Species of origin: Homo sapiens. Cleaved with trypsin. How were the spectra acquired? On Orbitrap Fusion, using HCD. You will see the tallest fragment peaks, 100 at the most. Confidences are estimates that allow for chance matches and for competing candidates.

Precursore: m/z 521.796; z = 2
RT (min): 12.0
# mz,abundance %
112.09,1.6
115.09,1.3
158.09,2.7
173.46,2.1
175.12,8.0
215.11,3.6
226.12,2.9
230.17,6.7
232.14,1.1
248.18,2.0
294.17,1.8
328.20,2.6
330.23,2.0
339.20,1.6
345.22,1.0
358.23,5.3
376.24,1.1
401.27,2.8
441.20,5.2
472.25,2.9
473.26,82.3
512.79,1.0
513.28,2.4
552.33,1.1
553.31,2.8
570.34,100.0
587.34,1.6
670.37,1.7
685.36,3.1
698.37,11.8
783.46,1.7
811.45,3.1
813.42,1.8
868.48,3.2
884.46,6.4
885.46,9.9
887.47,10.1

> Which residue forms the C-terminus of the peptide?
R, that is, arginine.

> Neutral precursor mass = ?
The value is 1041.577 Da, the product of (m/z − 1.00728) and 2.

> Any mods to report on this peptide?
Yes: a TMT 6/10/11-plex tag on the N-terminus.

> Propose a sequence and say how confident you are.
1. [TMT6plex]-QDPQLGR | 99%

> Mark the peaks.
570.34 = y5 | 473.26 = b2 | 698.37 = b4 | 175.12 = y1 | 230.17 = cleaved tag | 358.23 = b1 | 215.11 = y2-NH3 | 868.48 = b6 | 685.36 = y6 | 811.45 = b5 | 226.12 = int PQ | 553.31 = y5-NH3 | 158.09 = y1-NH3 | 328.20 = y3-NH3 | 513.28 = parent-NH3++ | 330.23 = a1 | 783.46 = a5 | 670.37 = a4 | 112.09 = imm. R-NH3 | 339.20 = int PQL | 232.14 = y2 | 345.22 = y3 | 512.79 = parent-H2O++

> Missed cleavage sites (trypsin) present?
Count: 0.

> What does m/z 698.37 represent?
The ion b4 accounts for m/z 698.37: the first 4 residues (QDPQ), charge 1+.